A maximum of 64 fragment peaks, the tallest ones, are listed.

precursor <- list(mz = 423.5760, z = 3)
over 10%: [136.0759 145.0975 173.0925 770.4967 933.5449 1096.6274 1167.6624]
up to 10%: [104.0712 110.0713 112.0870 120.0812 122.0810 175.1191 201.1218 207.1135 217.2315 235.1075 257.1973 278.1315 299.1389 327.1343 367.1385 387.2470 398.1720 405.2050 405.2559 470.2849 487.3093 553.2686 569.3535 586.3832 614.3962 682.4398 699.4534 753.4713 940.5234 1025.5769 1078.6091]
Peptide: TAYYALVVRGR
Certainty: near certain, 99%
Formula: C58H93N17O15
Calculated mass: 1267.7037 Da
Error: +1.9 ppm
Share of listed intensity explained: 90%
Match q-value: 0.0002
From protein: Fatty acid synthase (FASN, P49327)
Order taken from the database: V8-G10
Labelled peaks: y1 (175.1191), y4 (487.3093), y5 (586.3832), y6 (699.4534), y7 (770.4967), y8 (933.5449), y9 (1096.6274), y10 (1167.6624), b2 (173.0925), y4-NH3 (470.2849), y5-NH3 (569.3535), y6-NH3 (682.4398), y7-NH3 (753.4713), a2 (145.0975), int. AY-CO (207.1135), int. AY (235.1075), int. YY-CO (299.1389), int. YY (327.1343), int. AYY (398.1720), Imm-R-NH3 (112.0870), Imm-Y (136.0759)

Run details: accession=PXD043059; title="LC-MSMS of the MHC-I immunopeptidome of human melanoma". Sample: Homo sapiens. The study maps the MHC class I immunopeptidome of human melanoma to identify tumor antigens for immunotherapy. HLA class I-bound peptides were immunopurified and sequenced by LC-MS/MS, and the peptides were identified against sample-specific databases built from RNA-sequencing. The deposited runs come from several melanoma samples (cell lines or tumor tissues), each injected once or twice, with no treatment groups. The sample: extract: MHC class I immunoprecipitated peptides. Sample preparation did not include digestion with a protease. Spectrometer: orbitrap.